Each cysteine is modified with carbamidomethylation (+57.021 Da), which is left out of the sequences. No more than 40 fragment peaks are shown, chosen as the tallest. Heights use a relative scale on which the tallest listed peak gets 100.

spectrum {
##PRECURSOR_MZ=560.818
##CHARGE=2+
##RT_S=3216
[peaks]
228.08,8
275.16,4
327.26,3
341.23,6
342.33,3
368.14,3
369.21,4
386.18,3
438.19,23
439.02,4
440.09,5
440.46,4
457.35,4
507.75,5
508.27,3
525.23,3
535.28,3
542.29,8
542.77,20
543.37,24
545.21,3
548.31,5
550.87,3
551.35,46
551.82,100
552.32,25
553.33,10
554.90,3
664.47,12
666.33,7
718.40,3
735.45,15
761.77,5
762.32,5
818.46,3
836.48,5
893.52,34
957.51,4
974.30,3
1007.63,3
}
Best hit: LNGTAIIYQK
Probability correct: 0.99
Alternative assignments: none
Modified residues: none
Elemental formula: C51H85N13O15
Theoretical neutral mass: 1119.6288 Da
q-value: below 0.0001
Organism: Prymnesium parvum
Measured neutral mass: 1119.621 Da
Stretches of unproven order: Q9-K10
What each peak is: b2 228.08 | y2 275.16 | b4-NH3 369.21 | b4 386.18 | y3 438.19 | y3+i 439.02 | b5 457.35 | a6 542.29 | y4 551.35 | precursor-H2O^2 551.82 | y5 664.47 | b7-NH3 666.33 | y6-NH3 718.40 | y6 735.45 | y7 836.48 | y8 893.52 | b9-NH3 957.51 | y9 1007.63

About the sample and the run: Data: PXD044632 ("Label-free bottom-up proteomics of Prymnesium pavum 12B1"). Origin (species): Prymnesium parvum. Experimental condition: strain: 12B1; material: lyophilized cell pellet; extract: tryptic peptides (urea/SDS lysate). Protein cleavage by trypsin. Instrument used: Orbitrap Fusion. Fragmentation used: CID. Fragment masses are of low resolution, good to about 0.5 m/z.